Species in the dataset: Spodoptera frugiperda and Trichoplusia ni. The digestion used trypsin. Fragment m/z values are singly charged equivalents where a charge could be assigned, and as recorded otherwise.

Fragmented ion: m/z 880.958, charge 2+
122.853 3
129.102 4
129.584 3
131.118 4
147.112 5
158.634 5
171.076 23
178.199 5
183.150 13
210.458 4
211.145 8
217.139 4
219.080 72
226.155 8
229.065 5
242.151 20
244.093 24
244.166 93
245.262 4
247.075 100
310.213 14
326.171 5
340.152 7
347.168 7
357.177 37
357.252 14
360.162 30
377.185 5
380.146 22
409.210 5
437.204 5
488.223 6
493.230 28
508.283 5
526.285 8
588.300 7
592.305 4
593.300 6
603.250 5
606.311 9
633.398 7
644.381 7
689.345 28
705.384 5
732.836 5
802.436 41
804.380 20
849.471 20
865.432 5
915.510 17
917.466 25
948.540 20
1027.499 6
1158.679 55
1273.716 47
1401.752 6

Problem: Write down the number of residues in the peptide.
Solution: It contains 15 residues.

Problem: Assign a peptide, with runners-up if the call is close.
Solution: DMLQDPIVSEYLIPK
Est. probability: 99%

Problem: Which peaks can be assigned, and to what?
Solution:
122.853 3 none
129.102 4 y1-H2O+
129.584 3 none
131.118 4 none
147.112 5 y1+
158.634 5 none
171.076 23 none
178.199 5 none
183.150 13 internal PI-CO
210.458 4 none
211.145 8 internal PI
217.139 4 none
219.080 72 a2+
226.155 8 y2-H2O+
229.065 5 b2-H2O+
242.151 20 internal LQ
244.093 24 internal QD
244.166 93 y2+
245.262 4 none
247.075 100 b2+
310.213 14 internal PIV
326.171 5 internal DPI
340.152 7 none
347.168 7 none
357.177 37 internal LQD
357.252 14 y3+
360.162 30 b3+
377.185 5 none
380.146 22 internal SEY
409.210 5 none
437.204 5 none
488.223 6 b4+
493.230 28 internal SEYL
508.283 5 none
526.285 8 internal PIVSE
588.300 7 none
592.305 4 none
593.300 6 none
603.250 5 b5+
606.311 9 none
633.398 7 y5+
644.381 7 none
689.345 28 none
705.384 5 none
732.836 5 none
802.436 41 none
804.380 20 none
849.471 20 y7+
865.432 5 none
915.510 17 none
917.466 25 none
948.540 20 y8+
1027.499 6 none
1158.679 55 y10+
1273.716 47 y11+
1401.752 6 y12+

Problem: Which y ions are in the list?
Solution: y1, y2, y3, y5, y7, y8, y10, y11 and y12.

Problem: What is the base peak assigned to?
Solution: You are looking at b2+ at m/z 247.075, which corresponds to the first 2 residues (DM), charge 1+.